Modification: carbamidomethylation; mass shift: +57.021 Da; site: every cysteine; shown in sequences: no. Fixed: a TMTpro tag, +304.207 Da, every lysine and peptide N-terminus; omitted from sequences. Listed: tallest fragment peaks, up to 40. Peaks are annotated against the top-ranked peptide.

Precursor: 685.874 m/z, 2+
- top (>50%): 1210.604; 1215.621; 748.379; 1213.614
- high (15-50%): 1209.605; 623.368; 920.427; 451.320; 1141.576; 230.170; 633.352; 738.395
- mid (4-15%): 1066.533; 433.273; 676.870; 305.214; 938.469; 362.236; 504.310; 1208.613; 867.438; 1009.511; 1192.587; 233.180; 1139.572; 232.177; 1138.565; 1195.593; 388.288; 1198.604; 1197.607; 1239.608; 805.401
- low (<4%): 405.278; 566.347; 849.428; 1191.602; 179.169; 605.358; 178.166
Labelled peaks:
m/z 305.21: intact tag
m/z 362.24: b1
m/z 405.28: a2
m/z 433.27: b2
m/z 451.32: y1
m/z 504.31: b3
m/z 566.35: y2
m/z 605.36: y3-H2O
m/z 623.37: y3
m/z 633.35: b4
m/z 676.87: parent-H2O++
m/z 738.40: y4
m/z 748.38: b5
m/z 805.40: b6
m/z 849.43: y5-H2O
m/z 867.44: y5
m/z 920.43: b7
m/z 938.47: y6
m/z 1009.51: y7
Ranking:
1. GAAEDGDK: 99%
Molecular formula: C45[13C]14H97N11[15N]4O21 | Theoretical neutral mass: 1369.7335 Da | Intensity explained: 45% | Backbone bonds with an ion: 7 of 7 | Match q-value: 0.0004 | From protein: B-cell receptor-associated protein 31 (Bcap31, Q61335) | Taxon: Mus musculus | Measured neutral mass: 1369.733 Da | Order taken from the database: none

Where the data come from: The specimen is from Mus musculus. The sample: extract: streptavidin-enriched biotinylated proteins; fraction: fraction 1. Protein digestion was performed with trypsin. Fragment ions were generated by HCD.